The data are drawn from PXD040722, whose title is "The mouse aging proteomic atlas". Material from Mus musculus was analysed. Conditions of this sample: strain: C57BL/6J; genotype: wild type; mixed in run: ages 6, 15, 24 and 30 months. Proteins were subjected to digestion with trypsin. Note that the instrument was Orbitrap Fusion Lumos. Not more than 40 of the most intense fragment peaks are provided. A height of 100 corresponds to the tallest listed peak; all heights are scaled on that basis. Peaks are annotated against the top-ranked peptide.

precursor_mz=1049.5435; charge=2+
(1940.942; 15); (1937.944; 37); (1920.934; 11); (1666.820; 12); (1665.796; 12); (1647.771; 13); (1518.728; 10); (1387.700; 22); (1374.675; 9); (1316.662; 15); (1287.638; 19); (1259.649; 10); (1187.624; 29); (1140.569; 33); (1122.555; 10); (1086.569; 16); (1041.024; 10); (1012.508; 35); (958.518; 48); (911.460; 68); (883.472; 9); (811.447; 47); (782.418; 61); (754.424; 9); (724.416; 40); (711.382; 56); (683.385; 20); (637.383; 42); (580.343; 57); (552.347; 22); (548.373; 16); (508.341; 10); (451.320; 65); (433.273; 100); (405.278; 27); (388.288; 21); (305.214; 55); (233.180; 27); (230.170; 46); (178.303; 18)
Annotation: intact tag (305.214), a1 (405.278), b1 (433.273), y1 (451.320), a2 (552.347), b2 (580.343), y3 (637.383), a3 (683.385), b3 (711.382), y4 (724.416), a4 (754.424), b4 (782.418), y5 (811.447), a5 (883.472), b5 (911.460), y6 (958.518), b6 (1012.508), p-NH3++ (1041.024), y7 (1086.569), b7-H2O (1122.555), b7 (1140.569), y8 (1187.624), a8 (1259.649), b8 (1287.638), y9 (1316.662), b9 (1374.675), y10 (1387.700), b11 (1518.728), b12 (1647.771), y12 (1665.796)
Best hit: (tmtpro)-QFMAETQFSSGEK(tmtpro)
Conf.: confident, 99%
Modifications: a TMTpro tag on the N-terminus and a TMTpro tag on K13 | Formula: C80[13C]14H146N18[15N]4O29S | Error: +1.3 ppm | Cleavages seen: 12 of 12 | Protein: Caprin-1 (Caprin1, Q60865) | Location: 296-308 | Species: Mus musculus